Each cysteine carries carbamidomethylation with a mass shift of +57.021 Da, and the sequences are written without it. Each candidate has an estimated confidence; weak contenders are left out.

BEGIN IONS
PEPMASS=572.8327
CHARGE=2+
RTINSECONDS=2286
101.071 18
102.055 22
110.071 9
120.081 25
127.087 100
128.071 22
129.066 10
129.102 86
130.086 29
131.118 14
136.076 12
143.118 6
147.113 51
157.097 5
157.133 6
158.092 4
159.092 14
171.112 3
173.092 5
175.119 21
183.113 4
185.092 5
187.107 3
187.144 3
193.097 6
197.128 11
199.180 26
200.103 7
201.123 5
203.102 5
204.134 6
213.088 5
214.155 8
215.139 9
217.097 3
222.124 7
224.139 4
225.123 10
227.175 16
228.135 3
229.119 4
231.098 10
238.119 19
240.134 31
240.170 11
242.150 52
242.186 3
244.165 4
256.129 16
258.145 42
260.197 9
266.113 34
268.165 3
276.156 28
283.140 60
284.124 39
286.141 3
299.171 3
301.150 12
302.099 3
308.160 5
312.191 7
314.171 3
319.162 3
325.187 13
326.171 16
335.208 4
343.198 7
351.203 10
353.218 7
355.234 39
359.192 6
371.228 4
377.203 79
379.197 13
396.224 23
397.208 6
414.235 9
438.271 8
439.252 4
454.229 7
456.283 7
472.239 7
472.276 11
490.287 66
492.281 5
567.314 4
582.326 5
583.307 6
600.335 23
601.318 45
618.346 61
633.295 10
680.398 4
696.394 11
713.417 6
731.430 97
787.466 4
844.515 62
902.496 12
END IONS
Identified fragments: y1+ +K at 147.113, y2+ +E at 276.156, y3+ +T at 377.203, y4+ +L at 490.287, y5+ +Q at 618.346, y6+ +L at 731.430, y7+ +L at 844.515, b2+ +[Carbamyl]-EK at 301.150, b3+ +L at 414.235, y1-H2O+ at 129.102, y1-NH3+ at 130.086, y2-H2O+ at 258.145, y3-H2O+ at 359.192, y4-H2O+ at 472.276, y5-H2O+ at 600.335, y5-NH3+ at 601.318, y6-H2O+ at 713.417, b2-H2O+ at 283.140, b2-NH3+ at 284.124, b3-H2O+ at 396.224, b3-NH3+ at 397.208, internal LT-CO at 187.144, internal LT-H2O at 197.128, internal LL-CO at 199.180, internal TE-CO at 203.102, internal TE-H2O at 213.088, internal LQ-CO at 214.155, internal LT at 215.139, internal LL at 227.175, internal TE at 231.098, internal LQ at 242.150, internal KL at 242.186, internal QLT-H2O at 325.187, internal QLT at 343.198, internal LLQ at 355.234, internal LQLT at 456.283, internal QLTE at 472.239, imm Q at 101.071, imm E at 102.055
Peptide matches:
#1 [Carbamyl]-EKLLQLTEK, probability 99%
Modifications: carbamylation on the N-terminus
Chemical formula: C50H89N13O17
Explained intensity: 64%
From protein: Spectrin beta chain, non-erythrocytic 1 (SPTBN1, Q01082)
Neutral mass: 1143.651 Da

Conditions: The biological material was derived from Homo sapiens. Experimental condition: clinical group: histologically normal; time: adult; material: CD4+ T cells; extract: SDS-PAGE gel protein fractionation; method: gel fractionation, LTQ Orbitrap Velos; fraction: 40. Enzyme: trypsin. The data were collected using HCD fragmentation.